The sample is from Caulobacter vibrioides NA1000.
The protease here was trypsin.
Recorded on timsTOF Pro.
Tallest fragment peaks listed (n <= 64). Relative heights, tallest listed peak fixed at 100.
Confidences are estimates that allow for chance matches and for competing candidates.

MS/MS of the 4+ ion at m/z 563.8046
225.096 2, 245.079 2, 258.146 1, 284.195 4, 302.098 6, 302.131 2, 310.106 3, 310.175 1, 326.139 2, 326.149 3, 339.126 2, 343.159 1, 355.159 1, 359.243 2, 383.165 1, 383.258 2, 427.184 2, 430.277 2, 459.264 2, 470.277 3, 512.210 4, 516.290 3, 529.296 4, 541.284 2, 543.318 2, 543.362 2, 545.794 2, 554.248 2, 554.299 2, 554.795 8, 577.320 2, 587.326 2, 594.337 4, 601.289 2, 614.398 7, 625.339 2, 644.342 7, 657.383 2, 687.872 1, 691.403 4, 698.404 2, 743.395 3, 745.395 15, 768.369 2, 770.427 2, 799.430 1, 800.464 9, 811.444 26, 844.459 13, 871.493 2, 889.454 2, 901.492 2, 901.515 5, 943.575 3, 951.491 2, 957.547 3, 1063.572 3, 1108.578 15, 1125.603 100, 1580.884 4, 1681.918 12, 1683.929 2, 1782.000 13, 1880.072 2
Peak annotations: y5 (543.318) | y8 +PGN (811.444) | y9++ +K (470.277) | y11++ +DV (577.320) | y15 (1580.884) | y16 +T (1681.918) | y17+++ +V (594.337) | y18 +V (1880.072) | b11-H2O++ (541.284)
Ranked matches:
  AGDEVVTAEKVDVKPGNASPLR | strong
Molecular formula: C96H162N28O34; Monoisotopic mass: 2251.1808 Da; Precursor mass error: +3.8 ppm; Explained intensity: 16%; Backbone bonds with an ion: 8 of 21; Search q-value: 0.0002; Protein: Large ribosomal subunit protein uL2 (rplB, B8H4D7); Position in protein: 112-133; Organism: Caulobacter vibrioides; Order not fixed by the main ion series: A1-E4, A8-V11, D12-V13, P15-N17, A18-R22
Probably co-isolated: VAIVTGAGGGLGR, 2+, precursor 564.33. Ions: b3 (284.195) | y6 (516.290) | y7 (587.326) | y9 (745.395) | y11 (957.547)